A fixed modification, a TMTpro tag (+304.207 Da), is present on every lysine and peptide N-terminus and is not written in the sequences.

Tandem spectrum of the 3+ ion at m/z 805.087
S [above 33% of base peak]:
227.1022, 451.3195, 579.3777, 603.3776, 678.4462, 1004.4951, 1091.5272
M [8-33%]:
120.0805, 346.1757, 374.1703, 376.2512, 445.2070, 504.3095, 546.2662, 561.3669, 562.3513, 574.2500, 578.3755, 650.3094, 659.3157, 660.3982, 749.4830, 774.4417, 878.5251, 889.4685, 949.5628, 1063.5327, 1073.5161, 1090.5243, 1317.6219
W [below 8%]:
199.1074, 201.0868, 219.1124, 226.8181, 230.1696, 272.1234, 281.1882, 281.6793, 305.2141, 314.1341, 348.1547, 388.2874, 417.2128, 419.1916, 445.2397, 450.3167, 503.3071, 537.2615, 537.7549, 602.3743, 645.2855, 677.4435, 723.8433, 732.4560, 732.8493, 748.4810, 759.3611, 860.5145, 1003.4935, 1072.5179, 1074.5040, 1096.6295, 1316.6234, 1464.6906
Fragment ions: 451.3195 y1 +K; 579.3777 y2 +Q; 678.4462 y3 +V; 749.4830 y4 +A; 878.5251 y5 +E; 949.5628 y6 +A; 1096.6295 y7 +F; 376.2512 b1 +A; 504.3095 b2 +Q; 603.3776 b3 +V; 660.3982 b4 +G; 774.4417 b5 +N; 889.4685 b6 +D; 1004.4951 b7 +D; 1091.5272 b8 +S; 1317.6219 b10 +PE; 1464.6906 b11 +F; 561.3669 y2-H2O; 562.3513 y2-NH3; 281.6793 y2-NH3(2+); 732.4560 y4-NH3; 860.5145 y5-H2O; 1073.5161 b8-H2O; 1074.5040 b8-NH3; 1063.5327 a8; 199.1074 PE-CO internal; 201.0868 AE internal; 219.1124 FA internal; 227.1022 PE internal; 272.1234 AEA internal; 314.1341 SPE internal; 348.1547 EFA internal; 374.1703 PEF internal; 419.1916 FAEA internal; 445.2070 PEFA internal; 574.2500 PEFAE internal; 645.2855 PEFAEA internal; 120.0805 F immonium; 305.2141 tag ion
Match: AQVGNDDSPEFAEAVQK
Conf.: 0.99
Modified residues: only the fixed ones; Chemical formula: C92[13C]14H167N23[15N]4O36; Monoisotopic mass: 2412.2418 Da; Explained intensity: 83%; Bonds covered: 15 of 16; Source protein: Protein translocase subunit SecA (secA, Q6MR29); Measured neutral mass: 2412.239 Da

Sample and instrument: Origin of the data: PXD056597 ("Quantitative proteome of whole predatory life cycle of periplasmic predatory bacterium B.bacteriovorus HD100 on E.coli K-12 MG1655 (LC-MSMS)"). Taxonomy: Bdellovibrio bacteriovorus HD100. Sample conditions: strain: HD100 and K-12 MG1655; material: cell pellet; genotype: wild type; medium: Ca/HEPES buffer. Digestion: trypsin. Analysis was carried out on Orbitrap Fusion Lumos.